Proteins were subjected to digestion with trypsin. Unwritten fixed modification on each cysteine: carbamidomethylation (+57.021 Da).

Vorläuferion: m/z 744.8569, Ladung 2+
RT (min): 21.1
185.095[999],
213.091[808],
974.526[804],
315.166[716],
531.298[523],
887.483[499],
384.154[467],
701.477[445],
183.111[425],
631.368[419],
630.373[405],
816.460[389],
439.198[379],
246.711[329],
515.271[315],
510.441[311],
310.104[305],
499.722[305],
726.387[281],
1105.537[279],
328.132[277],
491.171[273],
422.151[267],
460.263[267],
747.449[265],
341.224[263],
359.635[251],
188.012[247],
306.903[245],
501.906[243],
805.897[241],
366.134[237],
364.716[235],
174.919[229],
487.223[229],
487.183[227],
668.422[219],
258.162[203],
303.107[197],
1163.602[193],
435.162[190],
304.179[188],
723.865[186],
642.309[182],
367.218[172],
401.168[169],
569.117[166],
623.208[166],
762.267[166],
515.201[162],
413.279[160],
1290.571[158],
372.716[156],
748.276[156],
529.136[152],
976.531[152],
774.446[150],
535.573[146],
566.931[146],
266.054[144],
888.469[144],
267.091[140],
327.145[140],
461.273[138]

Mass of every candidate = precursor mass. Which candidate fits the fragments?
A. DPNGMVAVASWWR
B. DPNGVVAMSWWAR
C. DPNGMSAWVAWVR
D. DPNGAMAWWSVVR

Chosen: C (DPNGMSAWVAWVR).

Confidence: high
Ion assignments:
y3	460.263
y4	531.298
y5	630.373
y6	816.460
y7	887.483
y8	974.526
b2	213.091
b4	384.154
b5	515.201
b3-17	310.104
b4-18	366.134
a2	185.095